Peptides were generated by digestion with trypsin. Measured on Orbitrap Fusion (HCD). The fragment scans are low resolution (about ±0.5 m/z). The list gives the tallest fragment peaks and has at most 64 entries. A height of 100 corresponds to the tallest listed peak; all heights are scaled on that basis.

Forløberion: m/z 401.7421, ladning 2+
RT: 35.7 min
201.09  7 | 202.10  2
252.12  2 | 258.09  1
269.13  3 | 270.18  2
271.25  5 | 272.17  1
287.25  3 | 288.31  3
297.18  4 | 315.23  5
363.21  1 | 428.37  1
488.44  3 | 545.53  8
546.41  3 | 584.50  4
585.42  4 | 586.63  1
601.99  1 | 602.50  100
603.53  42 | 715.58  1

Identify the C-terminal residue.
Arginine (R)

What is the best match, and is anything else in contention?
SLGGSIIR
How sure: 0.99

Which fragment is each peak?
288.31 (y2); 488.44 (y4); 545.53 (y5); 602.50 (y6); 201.09 (b2); 315.23 (b4); 271.25 (y2-NH3); 584.50 (y6-H2O); 297.18 (b4-H2O); 287.25 (a4); 546.41 (y5 M+1); 603.53 (y6 M+1)

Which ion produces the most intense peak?
Peak m/z 602.50 -> y6: the last 6 residues (GGSIIR), charge 1+.

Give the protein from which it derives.
Polypyrimidine tract-binding protein homolog 3 (At1g43190, Q6ICX4), residues 416 to 423; number of other genes with the same peptide: 3.

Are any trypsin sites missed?
Zero missed sites.

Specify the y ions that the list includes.
y2, y4, y5 and y6.